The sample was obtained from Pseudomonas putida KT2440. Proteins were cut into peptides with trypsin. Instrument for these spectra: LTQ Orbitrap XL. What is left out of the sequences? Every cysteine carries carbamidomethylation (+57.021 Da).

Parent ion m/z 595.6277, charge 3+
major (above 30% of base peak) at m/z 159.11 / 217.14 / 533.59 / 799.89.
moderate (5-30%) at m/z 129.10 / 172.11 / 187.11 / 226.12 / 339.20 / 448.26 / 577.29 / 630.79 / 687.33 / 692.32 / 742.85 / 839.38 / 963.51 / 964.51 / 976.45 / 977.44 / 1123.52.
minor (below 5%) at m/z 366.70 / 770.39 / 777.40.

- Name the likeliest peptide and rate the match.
  SVPQLHFHFDESVSR - secure

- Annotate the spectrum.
  a2	159.11
y13+++	533.59
y13++	799.89
internal PQ	226.12
y8	976.45
y7	839.38
y6	692.32
y11++	687.33
y9	1123.52
y10++	630.79
y5	577.29
b2	187.11
y4	448.26
internal PQL	339.20
y12-NH3++	742.85